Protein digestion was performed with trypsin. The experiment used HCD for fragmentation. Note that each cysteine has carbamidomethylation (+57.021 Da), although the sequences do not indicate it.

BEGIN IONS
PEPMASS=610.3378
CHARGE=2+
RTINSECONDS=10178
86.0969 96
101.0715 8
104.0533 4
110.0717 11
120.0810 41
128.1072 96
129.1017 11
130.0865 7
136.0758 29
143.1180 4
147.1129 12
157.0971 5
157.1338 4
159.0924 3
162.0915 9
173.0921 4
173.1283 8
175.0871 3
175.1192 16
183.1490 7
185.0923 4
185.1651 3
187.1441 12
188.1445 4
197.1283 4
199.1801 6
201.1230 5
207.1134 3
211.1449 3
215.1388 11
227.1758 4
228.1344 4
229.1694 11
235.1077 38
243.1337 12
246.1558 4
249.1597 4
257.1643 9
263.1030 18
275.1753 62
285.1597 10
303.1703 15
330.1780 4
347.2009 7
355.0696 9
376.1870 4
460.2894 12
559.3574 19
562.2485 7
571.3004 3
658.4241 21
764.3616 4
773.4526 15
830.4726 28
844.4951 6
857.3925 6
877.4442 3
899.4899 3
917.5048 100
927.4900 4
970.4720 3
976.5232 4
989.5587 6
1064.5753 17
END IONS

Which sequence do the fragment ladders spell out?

Precursor m/z 610.3378, charge 2+, neutral mass 1218.661 Da.

Here is the y series, read from the C-terminus and starting from water plus a proton (19.018):
y1 175.1192: +156.1014 = R
y2 246.1558: +71.0366 = A
y3 347.2009: +101.0451 = T
y4 460.2894: +113.0885 = L/I
y5 559.3574: +99.0680 = V
y6 658.4241: +99.0667 = V
y7 773.4526: +115.0285 = D
y8 830.4726: +57.0200 = G
y9 917.5048: +87.0322 = S
y10 1064.5753: +147.0705 = F
Interval from the last y ion to the full peptide (MH+): 155.09 = L/I with the terminal +42.01

b ions read from the N-terminal end; the starting point is a proton (1.007):
b ion 303.1703: +302.1630 = an unassigned stretch
b ion 562.2485: +259.0782 = an unassigned stretch

Record: peptide (ac)-LFSGDVVLTAR, matched; mass 1218.661 Da, calculated. These steps cannot tell L from I.

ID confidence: 0.99
Matched peaks: 86.0969 (imm L/I); 120.0810 (imm F); 128.1072 (a1); 173.0921 (internal TA); 175.1192 (y1); 187.1441 (internal LT-CO); 197.1283 (internal LT-H2O); 207.1134 (internal FS-CO); 215.1388 (internal LT); 235.1077 (internal FS); 246.1558 (y2); 275.1753 (a2); 285.1597 (b2-H2O); 303.1703 (b2); 330.1780 (y3-NH3); 347.2009 (y3); 460.2894 (y4); 559.3574 (y5); 562.2485 (b5); 658.4241 (y6); 773.4526 (y7); 830.4726 (y8); 899.4899 (y9-H2O); 917.5048 (y9); 1064.5753 (y10)